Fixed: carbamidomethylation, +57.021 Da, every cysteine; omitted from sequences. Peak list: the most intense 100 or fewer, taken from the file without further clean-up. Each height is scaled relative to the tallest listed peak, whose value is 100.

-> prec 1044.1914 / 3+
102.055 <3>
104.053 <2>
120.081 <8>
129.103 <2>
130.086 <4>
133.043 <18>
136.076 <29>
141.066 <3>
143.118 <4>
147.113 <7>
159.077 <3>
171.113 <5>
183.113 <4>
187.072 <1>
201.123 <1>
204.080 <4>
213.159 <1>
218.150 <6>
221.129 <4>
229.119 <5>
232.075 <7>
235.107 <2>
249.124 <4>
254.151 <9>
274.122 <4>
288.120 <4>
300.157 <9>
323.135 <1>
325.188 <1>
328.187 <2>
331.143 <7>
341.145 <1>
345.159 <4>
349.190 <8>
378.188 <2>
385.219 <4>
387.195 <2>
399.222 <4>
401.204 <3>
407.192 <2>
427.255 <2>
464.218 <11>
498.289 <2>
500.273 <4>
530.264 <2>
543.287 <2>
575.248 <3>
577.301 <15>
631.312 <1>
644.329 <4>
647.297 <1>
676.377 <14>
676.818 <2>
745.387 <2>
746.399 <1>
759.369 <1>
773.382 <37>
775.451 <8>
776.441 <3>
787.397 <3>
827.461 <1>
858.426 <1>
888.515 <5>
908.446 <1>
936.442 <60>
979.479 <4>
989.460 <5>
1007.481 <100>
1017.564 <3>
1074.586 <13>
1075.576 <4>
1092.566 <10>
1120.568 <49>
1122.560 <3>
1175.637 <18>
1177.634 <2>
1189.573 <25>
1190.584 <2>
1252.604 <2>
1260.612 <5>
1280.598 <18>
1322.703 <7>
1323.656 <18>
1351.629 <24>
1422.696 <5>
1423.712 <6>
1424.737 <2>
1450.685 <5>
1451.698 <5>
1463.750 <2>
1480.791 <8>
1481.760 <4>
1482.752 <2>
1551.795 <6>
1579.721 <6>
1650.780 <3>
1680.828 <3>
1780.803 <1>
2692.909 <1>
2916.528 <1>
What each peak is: 147.11 [y1], 218.15 [y2], 349.19 [y3], 464.22 [y4], 577.30 [y5], 676.38 [y6], 888.52 [y8], 1017.56 [y9], 1074.59 [y10], 1175.64 [y11], 1322.70 [y12], 1480.79 [y14], 1551.80 [y15], 1680.83 [y16], 385.22 [b3], 543.29 [b5], 644.33 [b6], 773.38 [b7], 387.20 [b7++], 936.44 [b8], 1007.48 [b9], 1120.57 [b10], 1280.60 [b11], 1351.63 [b12], 1450.69 [b13], 1579.72 [b14], 1650.78 [b15], 129.10 [y1-H2O], 130.09 [y1-NH3], 201.12 [y2-NH3], 500.27 [y9-H2O++], 1463.75 [y14-NH3], 378.19 [b7-H2O++], 989.46 [b9-H2O], 745.39 [a7], 908.45 [a8], 979.48 [a9], 1092.57 [a10], 1252.60 [a11], 1422.70 [a13], 141.07 [int. SA-H2O], 143.12 [int. AV-CO], 159.08 [int. SA], 171.11 [int. AV], 187.07 [int. GE], 204.08 [int. CA-CO], 213.16 [int. IV], 221.13 [int. TF-CO], 229.12 [int. VE], 232.08 [int. CA], 235.11 [int. YA], 249.12 [int. TF], 274.12 [int. LC], 288.12 [int. ESA], 300.16 [int. AVE], 328.19 [int. VLD], 331.14 [int. CAV], 345.16 [int. ALC], 399.22 [int. GEIV], 401.20 [int. TGEI], 407.19 [int. GTFT], 427.26 [int. VVLD], 102.06 [immonium E], 104.05 [immonium M], 120.08 [immonium F], 133.04 [immonium C(cam)], 136.08 [immonium Y], 1423.71 [a13 isotope], 1451.70 [b13 isotope]
Top hit: RVESATEYALCAVEAGTFTGEIVVLDMAK (0.99)
PTMs: only the fixed ones
Theoretical neutral mass: 3129.5362 Da
Cleavages seen: 23 of 28
Residues the ladder does not order: R1-E3, S4-A5, G16-T17, I22-V23

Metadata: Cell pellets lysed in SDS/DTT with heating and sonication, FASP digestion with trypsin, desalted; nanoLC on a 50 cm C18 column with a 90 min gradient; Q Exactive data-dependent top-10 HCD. Recorded for this sample: material: cell pellet. Digestion was done with trypsin. The spectra were recorded on Q Exactive.